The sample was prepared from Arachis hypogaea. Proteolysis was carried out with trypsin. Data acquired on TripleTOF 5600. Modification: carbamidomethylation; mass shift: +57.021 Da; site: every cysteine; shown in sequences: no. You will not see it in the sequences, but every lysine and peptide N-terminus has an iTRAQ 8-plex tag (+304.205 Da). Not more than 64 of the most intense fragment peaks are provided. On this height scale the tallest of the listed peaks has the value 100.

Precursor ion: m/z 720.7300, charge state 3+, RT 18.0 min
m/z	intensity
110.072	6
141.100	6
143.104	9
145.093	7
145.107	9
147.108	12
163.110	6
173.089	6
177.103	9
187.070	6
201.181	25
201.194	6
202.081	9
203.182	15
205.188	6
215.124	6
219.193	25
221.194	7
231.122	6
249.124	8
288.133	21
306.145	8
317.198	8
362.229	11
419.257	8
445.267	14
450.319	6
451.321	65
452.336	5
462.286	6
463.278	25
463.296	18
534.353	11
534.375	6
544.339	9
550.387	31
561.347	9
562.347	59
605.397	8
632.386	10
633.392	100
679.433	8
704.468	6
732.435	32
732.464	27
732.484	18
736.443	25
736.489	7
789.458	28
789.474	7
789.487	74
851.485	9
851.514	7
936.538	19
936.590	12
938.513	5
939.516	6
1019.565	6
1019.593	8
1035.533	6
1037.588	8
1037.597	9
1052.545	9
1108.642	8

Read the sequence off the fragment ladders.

Neutral mass 2159.168 Da (precursor m/z 720.7300, 3+).

Here is the y series, read from the C-terminus and starting from water plus a proton (19.018):
y1 451.321: +432.303 = K(+304.21)
y2 550.387: +99.066 = V
y3 679.433: +129.046 = E
y4 736.443: +57.010 = G
y5 851.485: +115.042 = D
y6 938.513: +87.028 = S
y7 1052.545: +114.032 = N
Gap between the last y ion and the whole peptide (MH+): 1107.63 = an unread stretch

Start at 1.007 (a proton) and follow the b series from the N-terminus:
b1 362.229: +361.222 = G with the terminal +304.21
b2 463.278: +101.049 = T
b3 562.347: +99.069 = V
b4 633.392: +71.045 = A
b5 732.464: +99.072 = V
b6 789.474: +57.010 = G
b7 936.538: +147.064 = F
b8 1037.597: +101.059 = T
b9 1108.642: +71.045 = A

The spectrum matches GTVAVGFTANSDGEVK, whose calculated mass is 2159.168 Da.

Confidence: near certain
Annotated peaks:
int(GE): 187.070
int(NS): 202.081
int(FT): 249.124
int(GFT-H2O): 288.133
int(GFT): 306.145
b1: 362.229
b2-H2O: 445.267
y1: 451.321
b2: 463.278
a3: 534.353
b3-H2O: 544.339
y2: 550.387
b3: 562.347
a4: 605.397
b4: 633.392
y3: 679.433
a5: 704.468
b5: 732.464
y4: 736.443
b6: 789.474
y5: 851.485
b7: 936.538
y6: 938.513
b8-H2O: 1019.593
y7-NH3: 1035.533
b8: 1037.597
y7: 1052.545
b9: 1108.642